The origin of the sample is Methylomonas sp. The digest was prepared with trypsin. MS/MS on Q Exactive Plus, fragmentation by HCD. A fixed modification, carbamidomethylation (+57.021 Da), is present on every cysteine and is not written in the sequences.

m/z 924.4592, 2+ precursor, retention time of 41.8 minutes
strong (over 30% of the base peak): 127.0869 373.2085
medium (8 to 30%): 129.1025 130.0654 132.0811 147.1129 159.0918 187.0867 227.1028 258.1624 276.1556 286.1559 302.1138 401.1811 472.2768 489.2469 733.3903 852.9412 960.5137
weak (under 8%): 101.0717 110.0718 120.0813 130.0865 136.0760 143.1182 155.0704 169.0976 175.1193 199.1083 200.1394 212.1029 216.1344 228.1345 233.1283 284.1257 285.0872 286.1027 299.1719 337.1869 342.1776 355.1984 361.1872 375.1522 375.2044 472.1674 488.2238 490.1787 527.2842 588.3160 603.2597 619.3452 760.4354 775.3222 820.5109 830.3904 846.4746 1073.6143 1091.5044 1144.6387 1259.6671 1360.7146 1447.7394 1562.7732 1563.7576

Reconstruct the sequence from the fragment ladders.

For the precursor at m/z 924.4592 in charge state 2+, the neutral mass is 1846.904 Da.

The y ions, taken from the C-terminus, build up from water plus a proton (19.018):
y1 147.1129: +128.0951 = K
y2 276.1556: +129.0427 = E
y3 373.2085: +97.0529 = P
y4 472.2768: +99.0683 = V
y5 619.3452: +147.0684 = F
y6 733.3903: +114.0451 = N
y7 846.4746: +113.0843 = L/I
y8 960.5137: +114.0391 = N
y9 1073.6143: +113.1006 = L/I
y10 1144.6387: +71.0244 = A
y11 1259.6671: +115.0284 = D
y12 1360.7146: +101.0475 = T
y13 1447.7394: +87.0248 = S
y14 1562.7732: +115.0338 = D
Between the last y ion and the whole peptide (MH+): 285.14 = tentatively E + R, or V + W, order unknown

With a proton (1.007) as the starting point, the b ladder from the N-terminus reads:
b2 286.1559: +285.1486 = tentatively E + R, or V + W, order unknown
b3 401.1811: +115.0252 = D
b 775.3222: +374.1411 = a gap that this step does not resolve

From these steps alone: [gap 285.1486]DSTDALNLNFVPEK. L = Leu or Ile.

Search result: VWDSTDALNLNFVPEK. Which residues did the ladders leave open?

- VW: calculated 285.148, observed 285.1486
Total: 1846.910 Da calculated, 1846.904 Da from the precursor.

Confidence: near certain
Peak annotations: 147.1129 y1, 276.1556 y2, 373.2085 y3, 472.2768 y4, 619.3452 y5, 733.3903 y6, 846.4746 y7, 960.5137 y8, 1073.6143 y9, 1144.6387 y10, 1259.6671 y11, 1360.7146 y12, 1447.7394 y13, 1562.7732 y14, 286.1559 b2, 401.1811 b3, 775.3222 b7, 129.1025 y1-H2O, 130.0865 y1-NH3, 355.1984 y3-H2O, 258.1624 a2, 199.1083 internal-PE-CO, 200.1394 internal-LN-CO, 227.1028 internal-PE, 228.1345 internal-LN, 299.1719 internal-ALN, 302.1138 internal-WD, 342.1776 internal-NLN, 361.1872 internal-NFV, 375.1522 internal-STDA, 375.2044 internal-LNF, 489.2469 internal-NLNF, 120.0813 imm. F, 159.0918 imm. W